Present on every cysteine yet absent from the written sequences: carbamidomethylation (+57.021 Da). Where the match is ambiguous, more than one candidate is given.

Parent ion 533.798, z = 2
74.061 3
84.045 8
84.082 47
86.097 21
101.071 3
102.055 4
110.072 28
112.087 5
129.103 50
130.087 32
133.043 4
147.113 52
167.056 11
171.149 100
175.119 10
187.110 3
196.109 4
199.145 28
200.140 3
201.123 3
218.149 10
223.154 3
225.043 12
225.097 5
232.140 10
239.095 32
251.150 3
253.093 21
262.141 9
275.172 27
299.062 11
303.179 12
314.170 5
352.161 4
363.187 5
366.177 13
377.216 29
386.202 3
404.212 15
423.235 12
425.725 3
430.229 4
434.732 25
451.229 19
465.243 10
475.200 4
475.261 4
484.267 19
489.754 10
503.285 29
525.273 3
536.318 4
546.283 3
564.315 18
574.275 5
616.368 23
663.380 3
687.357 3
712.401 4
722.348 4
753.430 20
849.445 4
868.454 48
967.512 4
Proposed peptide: VVDHIVEGAK, 0.99
Calculated monoisotopic mass: 1065.5819 Da
Intensity explained: 81%
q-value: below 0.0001
Source protein: Trigger factor (tig, A1B0F4)
Species: Paracoccus denitrificans
Order taken from the database: none
Matched peaks: y1 (147.113), y2 (218.149), y3 (275.172), y4 (404.212), y5 (503.285), y6 (616.368), y7 (753.430), y7 2+ (377.216), y8 (868.454), y8 2+ (434.732), y9 (967.512), y9 2+ (484.267), b2 (199.145), b3 (314.170), b4 (451.229), b5 (564.315), b6 (663.380), b8 (849.445), y1-H2O (129.103), y1-NH3 (130.087), y2-H2O (200.140), y2-NH3 (201.123), y4-H2O (386.202), y8-H2O 2+ (425.725), y9-H2O 2+ (475.261), a2 (171.149), a4 (423.235), a5 (536.318), internal HI-CO (223.154), internal DH-CO (225.097), internal HI (251.150), internal DH (253.093), internal VDH (352.161), internal DHI (366.177), internal VDHI (465.243), immonium E-H2O (84.045), immonium K-NH3 (84.082), immonium L/I (86.097), immonium E (102.055), immonium H (110.072)

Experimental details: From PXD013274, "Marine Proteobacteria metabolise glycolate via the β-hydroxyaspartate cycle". The sample material stems from Paracoccus denitrificans PD1222. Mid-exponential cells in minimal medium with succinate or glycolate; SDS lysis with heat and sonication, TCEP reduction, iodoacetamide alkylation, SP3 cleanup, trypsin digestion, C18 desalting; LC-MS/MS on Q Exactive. The sample: strain: PD1222; material: cells; time: mid-exponential phase; extract: SDS lysate, tryptic peptides (SP3). The protease here was trypsin. Instrument | Q Exactive.